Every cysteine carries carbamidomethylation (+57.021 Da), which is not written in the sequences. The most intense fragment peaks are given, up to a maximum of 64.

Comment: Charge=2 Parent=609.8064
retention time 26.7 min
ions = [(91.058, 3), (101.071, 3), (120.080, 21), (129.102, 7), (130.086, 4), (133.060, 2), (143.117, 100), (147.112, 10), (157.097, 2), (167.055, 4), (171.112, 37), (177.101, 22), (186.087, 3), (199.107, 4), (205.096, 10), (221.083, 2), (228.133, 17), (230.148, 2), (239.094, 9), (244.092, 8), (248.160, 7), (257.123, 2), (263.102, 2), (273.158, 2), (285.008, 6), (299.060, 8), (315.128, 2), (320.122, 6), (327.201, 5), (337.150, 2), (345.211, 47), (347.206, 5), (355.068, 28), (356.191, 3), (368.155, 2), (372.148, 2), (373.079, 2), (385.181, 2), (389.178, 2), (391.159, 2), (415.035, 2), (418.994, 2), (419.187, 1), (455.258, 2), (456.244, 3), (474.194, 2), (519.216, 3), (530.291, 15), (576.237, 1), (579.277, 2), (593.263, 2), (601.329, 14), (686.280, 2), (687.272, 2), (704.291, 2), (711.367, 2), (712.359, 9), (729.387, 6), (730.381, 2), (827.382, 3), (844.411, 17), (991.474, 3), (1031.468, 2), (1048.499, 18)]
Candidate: AVGFDQAGQPTK (confidence 0.99)
Modifications: none | Elemental formula: C53H83N15O18 | Theoretical neutral mass: 1217.6041 Da | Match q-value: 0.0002 | From protein: Glycine--tRNA ligase beta subunit (glyS, A0A0K2GG37) | Protein positions: 108-119 | Taxon: Nitrospira moscoviensis | Neutral mass: 1217.598 Da | Order not fixed by the main ion series: A1-V2, G8-Q9
What each peak is:
- 101.071: immonium Q
- 120.080: immonium F
- 129.102: y1-H2O
- 130.086: y1-NH3
- 143.117: a2
- 147.112: y1
- 157.097: int VG
- 171.112: b2
- 177.101: int GF-CO
- 186.087: int GQ
- 199.107: int PT
- 205.096: int GF
- 228.133: b3
- 230.148: y2-H2O
- 244.092: int DQ
- 248.160: y2
- 257.123: int QAG
- 263.102: int FD
- 315.128: int DQA
- 320.122: int GFD
- 327.201: y3-H2O
- 345.211: y3
- 356.191: y7-H2O 2+
- 372.148: int DQAG
- 385.181: int QAGQ
- 391.159: int FDQ
- 455.258: y4-H2O
- 456.244: y4-NH3
- 530.291: y5
- 601.329: y6
- 712.359: y7-NH3
- 729.387: y7
- 827.382: y8-NH3
- 844.411: y8
- 991.474: y9
- 1031.468: y10-NH3
- 1048.499: y10

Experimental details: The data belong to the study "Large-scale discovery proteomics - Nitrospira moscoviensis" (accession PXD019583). Derived from Nitrospira moscoviensis. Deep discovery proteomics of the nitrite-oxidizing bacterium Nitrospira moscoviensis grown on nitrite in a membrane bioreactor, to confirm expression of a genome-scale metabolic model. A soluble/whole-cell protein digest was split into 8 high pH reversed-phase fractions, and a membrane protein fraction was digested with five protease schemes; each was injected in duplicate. The sample: run type: fraction series; strain: M-1; genome: NZ_CP011801.1; material: cells; medium: NOB mineral salts medium with nitrite; setting: membrane bioreactor, steady state; extract: soluble protein fraction, high pH reversed-phase fractionated; fraction: high pH fraction 3. The protein sample was treated with trypsin for digestion. Spectra from Q Exactive.